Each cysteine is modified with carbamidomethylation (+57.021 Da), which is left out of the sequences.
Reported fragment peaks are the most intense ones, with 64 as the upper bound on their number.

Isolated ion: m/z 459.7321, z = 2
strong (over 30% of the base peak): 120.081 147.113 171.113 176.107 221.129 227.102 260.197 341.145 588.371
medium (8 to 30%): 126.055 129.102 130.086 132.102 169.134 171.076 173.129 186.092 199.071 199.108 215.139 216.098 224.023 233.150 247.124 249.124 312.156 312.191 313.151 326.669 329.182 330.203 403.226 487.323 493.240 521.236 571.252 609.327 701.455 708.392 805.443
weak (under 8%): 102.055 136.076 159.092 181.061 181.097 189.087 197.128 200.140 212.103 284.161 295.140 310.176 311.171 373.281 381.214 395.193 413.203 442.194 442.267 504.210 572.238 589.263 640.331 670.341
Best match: FTPENPTL - highly likely, 95%
Modifications: none | Calculated monoisotopic mass: 917.4494 Da | Error: +0.2 ppm | Cleavages seen: 4 of 7 | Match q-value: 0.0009 | Precursor neutral mass: 917.450 Da
Fragment annotation:
- 102.055: imm(E)
- 120.081: imm(F)
- 132.102: y1
- 215.139: y2-H2O
- 221.129: a2
- 233.150: y2
- 249.124: b2
- 295.140: int NPT-H2O
- 312.191: y3-H2O
- 313.151: int NPT
- 330.203: y3
- 341.145: int PEN
- 442.194: int TPEN
- 571.252: b5-H2O
- 572.238: b5-NH3
- 589.263: b5
- 670.341: y6
Likely interfering peptide: ESITNIIK, charge 2, m/z 459.27; its peaks: y1 147.113, y2 260.197, y3 373.281, y4 487.323, y5 588.371, y6 701.455

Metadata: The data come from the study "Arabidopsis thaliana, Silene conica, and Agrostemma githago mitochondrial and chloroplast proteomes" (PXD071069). Recorded for this sample: organism: Arabidopsis thaliana; strain: Col-0; material: purified chloroplasts from rosette leaves; time: about 9 weeks after sowing; medium: potting mix, short day (10 h light); extract: PreOmics iST lysis, S-trap tryptic digest. The digestion used trypsin. Measured on Q Exactive HF (HCD).